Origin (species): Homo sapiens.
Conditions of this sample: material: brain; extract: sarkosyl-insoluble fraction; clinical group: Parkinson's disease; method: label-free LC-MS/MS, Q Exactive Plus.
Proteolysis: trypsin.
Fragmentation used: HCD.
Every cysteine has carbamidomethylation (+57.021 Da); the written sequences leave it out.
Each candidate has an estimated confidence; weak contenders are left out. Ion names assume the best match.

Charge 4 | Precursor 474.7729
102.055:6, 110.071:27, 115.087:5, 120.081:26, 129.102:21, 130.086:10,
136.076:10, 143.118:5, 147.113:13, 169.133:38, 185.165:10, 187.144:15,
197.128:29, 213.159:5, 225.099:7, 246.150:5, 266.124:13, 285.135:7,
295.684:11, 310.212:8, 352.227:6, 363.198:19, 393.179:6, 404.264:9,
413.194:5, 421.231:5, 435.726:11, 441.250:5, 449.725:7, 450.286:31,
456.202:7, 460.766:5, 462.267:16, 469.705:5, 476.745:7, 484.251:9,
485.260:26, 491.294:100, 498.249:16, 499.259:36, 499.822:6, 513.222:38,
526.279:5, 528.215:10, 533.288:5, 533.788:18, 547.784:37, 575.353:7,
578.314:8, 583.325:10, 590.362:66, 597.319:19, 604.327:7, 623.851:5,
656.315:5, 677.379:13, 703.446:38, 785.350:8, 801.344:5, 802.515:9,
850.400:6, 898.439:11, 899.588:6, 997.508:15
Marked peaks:
y1 +K 147.113
y3 +TR 404.264
y4 +S 491.294
y4(2+) 246.150
y5 +V 590.362
y5(2+) 295.684
y6 +L 703.446
y6(2+) 352.227
y7 +V 802.515
y8(2+) +P 450.286
y9(2+) +V 499.822
b3 +AGH 266.124
b4 +F 413.194
b5 +D 528.215
b6 +K 656.315
b7 +E 785.350
b7(2+) 393.179
b8 +I 898.439
b8(2+) 449.725
b9 +V 997.508
b9(2+) 499.259
b10(2+) +P 547.784
b11(2+) +V 597.319
y1-H2O 129.102
y1-NH3 130.086
int VP-CO 169.133
int IV-CO 185.165
int VP 197.128
int IV 213.159
int HF 285.135
int IVP 310.212
E immonium 102.055
H immonium 110.071
F immonium 120.081
Interpretation: AGHFDKEIVPVLVSTRK, probability 99%
Elemental formula: C86H142N24O24; Calculated mass: 1895.0629 Da; Mass error: -0.2 ppm; Bond coverage: 13 of 16; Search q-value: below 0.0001; Protein match: Acetyl-CoA acetyltransferase, cytosolic (ACAT2, Q9BWD1); Location: 195-211; Species: Homo sapiens; Measured neutral mass: 1895.062 Da; Order not shown by the fragments: A1-H3, T15-R16